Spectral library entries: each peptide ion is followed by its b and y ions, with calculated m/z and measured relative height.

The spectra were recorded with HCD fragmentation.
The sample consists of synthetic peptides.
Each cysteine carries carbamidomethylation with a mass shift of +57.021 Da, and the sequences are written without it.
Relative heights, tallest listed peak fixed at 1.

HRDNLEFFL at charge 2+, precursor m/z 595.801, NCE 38
[132.102,0.09] y1|[262.122,0.11] b4(2+)|[279.170,0.21] y2|[294.167,0.06] b2|[318.664,0.20] b5(2+)|
[383.186,0.55] b6(2+)|[409.194,0.06] b3|[456.720,0.14] b7(2+)|[523.237,0.19] b4|[636.321,0.19] b5|
[765.364,1.00] b6|[912.432,0.31] b7|[1059.501,0.02] b8

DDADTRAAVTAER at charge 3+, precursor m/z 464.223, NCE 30
[175.119,0.27] y1|[231.061,0.32] b2|[238.627,0.03] y4(2+)|[288.161,0.02] y5(2+)|[302.098,0.03] b3|
[304.162,0.04] y2|[337.641,0.02] b6(2+)|[359.198,0.02] y7(2+)|[375.199,0.12] y3|[437.249,0.04] y8(2+)|
[476.246,0.38] y4|[487.773,1.00] y9(2+)|[545.286,0.55] y10(2+)|[575.315,0.14] y5|[580.805,0.88] y11(2+)|
[638.318,0.15] y12(2+)|[646.352,0.04] y6|[717.389,0.04] y7|[745.311,0.03] b7|[816.348,0.07] b8|
[915.417,0.02] b9

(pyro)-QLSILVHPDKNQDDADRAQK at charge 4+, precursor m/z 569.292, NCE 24
[147.113,0.02] y1|[225.123,0.04] b2|[312.155,0.04] b3|[344.690,0.02] y6(2+)|[402.204,0.02] y7(2+)|
[425.239,0.08] b4|[491.256,0.01] b13(3+)|[500.906,0.04] y13(3+)|[538.324,0.04] b5|[546.592,0.18] y14(3+)|
[579.615,0.24] y15(3+)|[617.310,1.00] y16(3+)|[655.005,0.15] y17(3+)|[684.015,0.25] y18(3+)|[750.856,0.13] y13(2+)|
[819.385,0.02] y14(2+)

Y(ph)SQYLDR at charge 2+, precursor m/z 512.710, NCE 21
[175.119,0.13] y1|[290.146,0.45] y2|[331.069,0.27] b2|[347.680,0.13] y5(2+)|[391.196,0.04] y6(2+)|
[403.230,0.53] y3|[459.128,0.38] b3|[566.293,1.00] y4|[622.191,0.24] b4|[694.352,0.36] y5|
[735.275,0.12] b5|[781.384,0.15] y6|[850.302,0.03] b6

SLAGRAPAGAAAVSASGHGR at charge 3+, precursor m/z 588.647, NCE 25
[201.123,0.08] b2|[232.140,0.04] y2|[257.130,0.04] y5(2+)|[272.160,0.02] b3|[292.649,0.04] y6(2+)|
[336.165,0.12] y7(2+)|[369.199,0.02] y3|[385.699,0.12] y8(2+)|[421.217,0.12] y9(2+)|[426.221,0.12] y4|
[426.738,0.19] b10(2+)|[456.736,0.10] y10(2+)|[462.257,0.58] b11(2+)|[497.775,0.67] b12(2+)|[513.253,0.25] y5|
[547.309,0.19] b13(2+)|[556.320,0.04] b6|[584.290,0.33] y6|[590.825,0.15] b14(2+)|[669.860,0.04] b16(2+)|
[671.322,1.00] y7|[724.410,0.04] b8|[766.900,0.04] b18(2+)|[770.390,0.29] y8|[781.432,0.02] b9|
[782.409,0.19] y18(2+)|[841.427,0.19] y9|[852.469,0.15] b10|[912.465,0.04] y10|[923.506,0.19] b11|
[994.543,0.31] b12|[1093.611,0.04] b13

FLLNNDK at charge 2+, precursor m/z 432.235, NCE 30
[147.113,0.13] y1|[261.160,1.00] b2|[374.244,0.37] b3|[376.183,0.09] y3|[488.287,0.05] b4|
[490.226,0.07] y4|[603.310,0.23] y5|[716.394,0.06] y6

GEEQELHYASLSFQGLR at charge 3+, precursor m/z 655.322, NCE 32
[175.119,0.17] y1|[187.071,0.59] b2|[288.203,0.03] y2|[310.679,0.05] y5(2+)|[316.114,0.07] b3|
[345.224,0.39] y3|[473.283,0.40] y4|[573.215,0.02] b5|[620.352,0.46] y5|[639.833,0.21] y11(2+)|
[686.299,0.02] b6|[696.375,0.07] y12(2+)|[707.383,1.00] y6|[760.896,0.06] y13(2+)|[810.370,0.04] b14(2+)|
[820.468,0.21] y7|[823.358,0.08] b7|[824.926,0.08] y14(2+)|[889.447,0.31] y15(2+)|[907.500,0.46] y8|
[978.537,0.33] y9|[986.421,0.05] b8|[1057.458,0.08] b9|[1141.600,0.36] y10|[1144.491,0.11] b10|
[1278.659,0.11] y11|[1344.607,0.02] b12

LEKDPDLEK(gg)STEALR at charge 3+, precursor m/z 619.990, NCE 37
[175.119,0.24] y1|[243.134,0.12] b2|[288.203,0.05] y2|[359.240,0.19] y3|[459.754,0.03] y7(2+)|
[486.256,0.22] b4|[488.283,0.16] y4|[580.817,0.02] y9(2+)|[583.309,0.04] b5|[589.330,0.38] y5|
[676.362,1.00] y6|[686.857,0.11] y11(2+)|[698.336,0.14] b6|[808.418,0.03] y13(2+)|[811.420,0.06] b7|
[918.500,0.30] y7|[940.462,0.07] b8|[1047.543,0.18] y8|[1160.627,0.08] y9|[1275.654,0.04] y10|
[1372.707,0.09] y11|[1487.734,0.04] y12

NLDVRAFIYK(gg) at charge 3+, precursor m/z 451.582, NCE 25
[212.613,0.09] y2(2+)|[228.134,0.30] b2|[261.156,0.71] y1|[269.155,0.04] y3(2+)|[335.188,0.01] b6(2+)|
[343.161,0.04] b3|[408.722,0.03] b7(2+)|[424.219,1.00] y2|[456.259,0.03] y6(2+)|[465.264,0.01] b8(2+)|
[505.793,0.12] y7(2+)|[537.303,0.13] y3|[563.306,0.44] y8(2+)|[598.331,0.01] b5|[619.848,0.50] y9(2+)|
[669.368,0.04] b6|[684.372,0.03] y4|[755.409,0.02] y5|[816.436,0.16] b7|[911.510,0.02] y6|
[929.520,0.12] b8|[1092.584,0.02] b9

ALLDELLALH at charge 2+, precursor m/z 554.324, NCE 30
[156.077,0.49] y1|[185.128,1.00] b2|[269.161,0.35] y2|[298.213,0.17] b3|[340.198,0.43] y3|
[413.239,0.08] b4|[453.282,0.36] y4|[462.263,0.10] y8(2+)|[518.805,0.04] y9(2+)|[542.282,0.33] b5|
[566.366,0.28] y5|[655.366,0.31] b6|[695.409,0.35] y6|[768.450,0.10] b7|[810.436,0.97] y7|
[923.520,0.82] y8|[1036.604,0.02] y9

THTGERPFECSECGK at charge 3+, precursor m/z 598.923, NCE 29
[147.113,0.05] y1|[204.134,0.06] y2|[239.114,0.45] b2|[340.162,0.05] b3|[364.165,0.09] y3|
[493.208,0.02] y4|[557.221,0.01] y9(2+)|[580.240,0.02] y5|[635.271,0.02] y10(2+)|[651.780,0.01] b11(2+)|
[716.302,0.02] b12(2+)|[728.303,0.28] y12(2+)|[740.270,0.03] y6|[778.827,1.00] y13(2+)|[796.317,0.02] b13(2+)|
[824.828,0.02] b14(2+)|[847.357,0.01] y14(2+)|[869.313,0.02] y7|[1113.434,0.03] y9

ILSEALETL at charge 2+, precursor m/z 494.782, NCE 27
[132.102,1.00] y1|[227.175,0.28] b2|[233.150,0.57] y2|[362.192,0.08] y3|[514.287,0.29] b5|
[627.371,0.12] b6|[756.414,0.14] b7|[857.461,0.19] b8